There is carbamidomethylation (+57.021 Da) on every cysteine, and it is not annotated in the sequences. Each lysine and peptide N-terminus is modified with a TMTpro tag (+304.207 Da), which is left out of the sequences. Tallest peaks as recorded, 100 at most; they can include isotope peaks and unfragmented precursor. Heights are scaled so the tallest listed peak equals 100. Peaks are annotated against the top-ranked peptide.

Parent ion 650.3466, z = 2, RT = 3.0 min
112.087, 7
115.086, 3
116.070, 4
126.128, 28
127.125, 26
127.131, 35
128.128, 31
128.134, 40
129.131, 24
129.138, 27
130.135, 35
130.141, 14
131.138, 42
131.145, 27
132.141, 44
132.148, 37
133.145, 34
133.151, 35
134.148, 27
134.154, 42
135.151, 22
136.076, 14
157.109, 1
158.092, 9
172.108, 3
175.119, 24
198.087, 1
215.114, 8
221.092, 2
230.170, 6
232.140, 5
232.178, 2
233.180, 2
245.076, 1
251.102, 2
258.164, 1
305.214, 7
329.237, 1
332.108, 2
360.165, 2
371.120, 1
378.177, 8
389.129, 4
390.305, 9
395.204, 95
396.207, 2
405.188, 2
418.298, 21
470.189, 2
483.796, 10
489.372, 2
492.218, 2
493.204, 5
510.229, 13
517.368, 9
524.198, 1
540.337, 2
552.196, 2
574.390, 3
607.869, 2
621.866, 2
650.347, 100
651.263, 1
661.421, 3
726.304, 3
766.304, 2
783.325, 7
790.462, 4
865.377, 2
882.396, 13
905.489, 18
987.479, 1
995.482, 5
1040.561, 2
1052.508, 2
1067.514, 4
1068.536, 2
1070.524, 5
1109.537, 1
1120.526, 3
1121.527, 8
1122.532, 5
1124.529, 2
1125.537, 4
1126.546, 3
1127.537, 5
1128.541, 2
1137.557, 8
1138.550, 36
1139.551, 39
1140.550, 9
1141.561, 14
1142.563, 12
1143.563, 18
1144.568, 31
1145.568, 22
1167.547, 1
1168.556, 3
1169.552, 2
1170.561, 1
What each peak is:
R-NH3 immonium 112.087
reporter ion 126.128
reporter ion 127.125
reporter ion 127.131
reporter ion 128.128
reporter ion 128.134
reporter ion 129.131
reporter ion 129.138
reporter ion 130.135
reporter ion 130.141
reporter ion 131.138
reporter ion 131.145
reporter ion 132.141
reporter ion 132.148
reporter ion 133.145
reporter ion 133.151
reporter ion 134.148
reporter ion 134.154
reporter ion 135.151
Y immonium 136.076
y1-H2O 157.109
y1-NH3 158.092
y1 175.119
y2-NH3 215.114
YG internal 221.092
y2 232.140
ED internal 245.076
intact tag 305.214
SED internal 332.108
y3-NH3 378.177
GSED internal 389.129
a1 390.305
y3 395.204
y3 iso1 396.207
b1 418.298
a2 489.372
y4-H2O 492.218
y4-NH3 493.204
y4 510.229
b2 517.368
b3 574.390
precursor++ 650.347
b4 661.421
y6 726.304
y7-NH3 766.304
y7 783.325
b5 790.462
y8 882.396
b6 905.489
Match: LVGSEDYGR - secure
Monoisotopic mass: 1298.6791 Da
Precursor error: -0.4 ppm
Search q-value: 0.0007
From protein: Spectrin alpha chain, non-erythrocytic 1 (SPTAN1, Q13813)
Specificity: one end was not made by the enzyme

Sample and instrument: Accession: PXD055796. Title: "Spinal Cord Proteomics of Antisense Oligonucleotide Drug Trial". The specimen is from Homo sapiens. Conditions of this sample: run type: fraction series; material: spinal cord tissue; extract: high-pH reversed-phase peptide fraction; fraction: 62. The digesting enzyme was trypsin. Setup: Orbitrap Astral, HCD.